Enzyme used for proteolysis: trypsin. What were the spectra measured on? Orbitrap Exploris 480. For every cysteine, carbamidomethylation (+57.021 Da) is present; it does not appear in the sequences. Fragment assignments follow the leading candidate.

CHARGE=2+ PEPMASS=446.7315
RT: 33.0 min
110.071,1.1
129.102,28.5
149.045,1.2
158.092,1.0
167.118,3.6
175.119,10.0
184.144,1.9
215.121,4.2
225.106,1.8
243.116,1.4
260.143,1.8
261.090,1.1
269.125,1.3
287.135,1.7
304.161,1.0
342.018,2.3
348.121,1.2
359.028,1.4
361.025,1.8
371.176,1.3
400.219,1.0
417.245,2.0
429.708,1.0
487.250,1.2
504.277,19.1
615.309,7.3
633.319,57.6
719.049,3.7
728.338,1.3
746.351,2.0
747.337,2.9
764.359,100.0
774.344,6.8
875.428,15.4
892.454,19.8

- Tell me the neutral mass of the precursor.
  In daltons, 891.448, from (m/z − 1.00728) × 2.

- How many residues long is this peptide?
  7 amino acid residues.

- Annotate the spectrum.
  764.359 -> y(6), 633.319 -> y(5), 892.454 -> precursor, 504.277 -> y(4), 175.119 -> y(1), 615.309 -> y(5)-H2O, 747.337 -> y(6)-NH3, 417.245 -> y(3), 746.351 -> y(6)-H2O, 260.143 -> b(2), 287.135 -> y(2)-NH3, 243.116 -> b(2)-NH3, 371.176 -> b(3)-H2O, 348.121 -> internal-MES, 487.250 -> y(4)-NH3, 261.090 -> internal-ME, 158.092 -> y(1)-NH3, 400.219 -> y(3)-NH3, 304.161 -> y(2)

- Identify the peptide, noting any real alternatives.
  {"KMESLER": "90%"}

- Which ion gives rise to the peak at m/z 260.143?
  Ion b(2) is the peak at m/z 260.143: the first 2 residues (KM), charge 1+.